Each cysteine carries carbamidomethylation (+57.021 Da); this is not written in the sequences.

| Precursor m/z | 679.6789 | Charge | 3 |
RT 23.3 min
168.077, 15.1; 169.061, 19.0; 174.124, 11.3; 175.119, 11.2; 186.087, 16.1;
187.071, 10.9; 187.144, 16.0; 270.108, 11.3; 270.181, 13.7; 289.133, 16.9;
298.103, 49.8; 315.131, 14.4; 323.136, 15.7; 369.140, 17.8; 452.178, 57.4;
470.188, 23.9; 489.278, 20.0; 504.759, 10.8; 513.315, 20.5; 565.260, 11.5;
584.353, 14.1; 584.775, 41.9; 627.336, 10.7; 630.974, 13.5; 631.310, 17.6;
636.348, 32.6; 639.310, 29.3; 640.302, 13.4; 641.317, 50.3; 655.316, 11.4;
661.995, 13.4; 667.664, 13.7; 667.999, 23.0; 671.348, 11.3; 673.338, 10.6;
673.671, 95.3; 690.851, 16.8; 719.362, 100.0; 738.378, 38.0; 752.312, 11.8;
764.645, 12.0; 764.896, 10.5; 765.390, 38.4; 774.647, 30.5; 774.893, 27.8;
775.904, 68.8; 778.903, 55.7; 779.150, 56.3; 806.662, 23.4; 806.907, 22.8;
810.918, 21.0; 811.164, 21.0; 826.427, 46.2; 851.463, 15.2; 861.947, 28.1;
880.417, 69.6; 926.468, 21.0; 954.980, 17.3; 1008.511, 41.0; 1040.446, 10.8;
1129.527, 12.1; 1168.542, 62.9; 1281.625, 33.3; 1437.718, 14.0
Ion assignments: 489.278 is y4, 636.348 is y5 +F, 765.390 is y6 +E, 880.417 is y7 +D, 1008.511 is y8 +K, 504.759 is y8++, 1168.542 is y9 +C, 584.775 is y9++, 1281.625 is y10 +I, 641.317 is y10++, 690.851 is y11++ +V, 1437.718 is y12 +G, 719.362 is y12++, 775.904 is y13++ +L, 826.427 is y14++ +T, 861.947 is y15++ +A, 926.468 is y16++ +E, 954.980 is y17++ +G, 186.087 is b2 +QG, 315.131 is b3 +E, 168.077 is b2-H2O, 169.061 is b2-NH3, 298.103 is b3-NH3, 369.140 is b4-NH3, 470.188 is b5-NH3, 639.310 is b7-H2O, 738.378 is b8-H2O, 851.463 is b9-H2O, 673.671 is precursor-H2O+++, 187.071 is internal-GE, 270.181 is internal-LGV, 289.133 is internal-CK
Putative IDs:
1. QGEATLGVICKDEFGERK: 99%
Modified residues: only the fixed ones
Precursor mass error: +7.4 ppm
Matched intensity: 64%
Bonds covered: 14 of 17
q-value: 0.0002
Neutral mass: 2036.015 Da

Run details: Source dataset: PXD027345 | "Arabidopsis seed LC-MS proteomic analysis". Species of origin: Arabidopsis thaliana. Protease used: trypsin. The fragmentation method was HCD, and the measurements were made on Q Exactive HF.